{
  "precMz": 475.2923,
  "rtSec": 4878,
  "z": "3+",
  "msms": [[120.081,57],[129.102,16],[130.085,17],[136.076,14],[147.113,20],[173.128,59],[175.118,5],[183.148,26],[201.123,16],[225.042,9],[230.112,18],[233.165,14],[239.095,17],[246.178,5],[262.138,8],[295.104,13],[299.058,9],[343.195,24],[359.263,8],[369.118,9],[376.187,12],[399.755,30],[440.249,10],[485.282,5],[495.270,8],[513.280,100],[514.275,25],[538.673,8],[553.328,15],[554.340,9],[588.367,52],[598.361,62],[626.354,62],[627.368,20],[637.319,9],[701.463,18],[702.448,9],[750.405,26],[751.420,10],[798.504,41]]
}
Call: ERLNLPITQLVK
Assignment confidence: very high, 99%
PTMs: none
Chemical formula: C64H114N18O18
Monoisotopic mass: 1422.8558 Da
Bonds covered: 7 of 11
Protein: Ubiquitin-activating enzyme E1 1 (UBA1, P22515)
Species: Saccharomyces cerevisiae
Order taken from the database: E1-N4, T8-Q9
Ions assigned: b4 (513.280), b5 (626.354), a5 (598.361), y5 (588.367), y7 (798.504), y7^2+ (399.755), ITQ internal (343.195), y1 (147.113), TQ internal (230.112), y6 (701.463), y1-17 (130.085), y1-18 (129.102), PITQL internal (553.328), PITQ internal (440.249), b4-18 (495.270), y3 (359.263), a4 (485.282), y2 (246.178)

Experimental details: Sample from Saccharomyces cerevisiae. The proteins had been digested by trypsin. Spectra were recorded on Q Exactive using HCD fragmentation.